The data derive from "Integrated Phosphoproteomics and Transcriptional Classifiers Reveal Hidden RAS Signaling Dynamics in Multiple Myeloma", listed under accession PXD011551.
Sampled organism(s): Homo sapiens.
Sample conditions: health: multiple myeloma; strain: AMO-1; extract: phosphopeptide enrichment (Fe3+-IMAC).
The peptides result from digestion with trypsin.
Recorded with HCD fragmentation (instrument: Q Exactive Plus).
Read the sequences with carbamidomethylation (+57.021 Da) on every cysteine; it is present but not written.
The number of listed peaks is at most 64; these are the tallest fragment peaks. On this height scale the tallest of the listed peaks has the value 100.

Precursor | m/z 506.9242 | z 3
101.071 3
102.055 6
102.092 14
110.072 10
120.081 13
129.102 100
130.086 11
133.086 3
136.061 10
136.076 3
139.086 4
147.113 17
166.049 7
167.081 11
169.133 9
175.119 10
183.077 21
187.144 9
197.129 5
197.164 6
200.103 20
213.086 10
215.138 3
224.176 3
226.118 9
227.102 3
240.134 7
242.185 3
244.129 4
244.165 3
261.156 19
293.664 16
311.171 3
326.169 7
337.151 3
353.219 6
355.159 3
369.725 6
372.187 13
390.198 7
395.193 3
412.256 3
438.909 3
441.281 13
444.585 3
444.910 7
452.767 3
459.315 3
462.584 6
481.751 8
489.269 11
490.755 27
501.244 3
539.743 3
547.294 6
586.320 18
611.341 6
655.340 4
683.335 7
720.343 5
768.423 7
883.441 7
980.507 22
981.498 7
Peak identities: 147.113 y(1); 261.156 y(2); 390.198 y(3); 489.269 y(4); 586.320 y(5); 293.664 y(5) 2+; 539.743 y(9) 2+; 200.103 b(2); 441.281 b(4); 129.102 y(1)-H2O; 130.086 y(1)-NH3; 244.129 y(2)-NH3; 372.187 y(3)-H2O; 655.340 y(6)-H3PO4; 768.423 y(7)-H3PO4; 980.507 y(9)-H3PO4; 490.755 y(9)-H3PO4 2+; 547.294 y(10)-H3PO4 2+; 611.341 y(11)-H3PO4 2+; 183.077 b(2)-NH3; 311.171 b(3)-NH3; 501.244 p-NH3 3+; 169.133 int. PV-CO; 197.129 int. PV; 213.086 int. PD; 242.185 int. KL; 326.169 int. LPD; 101.071 Imm-Q; 102.055 Imm-E
Call: AQKLPDLS[Phospho]PVENK
Conf.: 0.99
Mods: phosphorylation on S8
Protein: Protein PRRC2C (PRRC2C, Q9Y520)
Protein positions: 2098-2110
Protein's organism: Homo sapiens
Neutral mass: 1517.751 Da